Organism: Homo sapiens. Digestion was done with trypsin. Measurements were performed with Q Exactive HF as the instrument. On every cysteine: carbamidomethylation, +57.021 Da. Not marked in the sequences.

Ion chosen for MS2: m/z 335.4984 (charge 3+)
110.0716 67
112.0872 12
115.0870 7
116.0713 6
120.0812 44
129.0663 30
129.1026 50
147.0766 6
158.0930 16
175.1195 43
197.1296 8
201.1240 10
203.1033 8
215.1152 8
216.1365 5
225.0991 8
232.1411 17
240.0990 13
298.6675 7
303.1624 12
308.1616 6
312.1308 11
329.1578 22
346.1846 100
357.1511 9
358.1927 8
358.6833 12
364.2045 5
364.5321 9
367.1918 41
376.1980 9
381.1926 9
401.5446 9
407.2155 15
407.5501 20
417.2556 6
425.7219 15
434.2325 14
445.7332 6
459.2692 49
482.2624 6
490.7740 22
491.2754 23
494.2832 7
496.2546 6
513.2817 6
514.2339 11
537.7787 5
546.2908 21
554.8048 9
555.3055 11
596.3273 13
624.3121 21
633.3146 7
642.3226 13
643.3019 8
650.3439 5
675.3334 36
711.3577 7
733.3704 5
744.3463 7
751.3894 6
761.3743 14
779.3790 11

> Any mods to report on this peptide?
The answer is no.

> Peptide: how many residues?
Number of residues: 9.

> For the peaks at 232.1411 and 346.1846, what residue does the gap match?
The separation is 114.0435, consistent with asparagine (N) at residue mass 114.0429.

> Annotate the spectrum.
112.0872 (R-NH3 immonium) | 158.0930 (y1-NH3) | 175.1195 (y1) | 215.1152 (y2-NH3) | 232.1411 (y2) | 329.1578 (y3-NH3) | 346.1846 (y3) | 459.2692 (y4)

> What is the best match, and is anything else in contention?
ENNTSLNGR
Estimated confidence: 99%

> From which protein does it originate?
Death domain-containing protein 1 (DTHD1, Q6ZMT9), residues 67 to 75.

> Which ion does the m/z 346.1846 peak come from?
You are looking at y3 at m/z 346.1846, which corresponds to the last 3 residues (NGR), charge 1+.

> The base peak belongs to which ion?
The signal at m/z 346.1846 is annotated y3: the last 3 residues (NGR), charge 1+.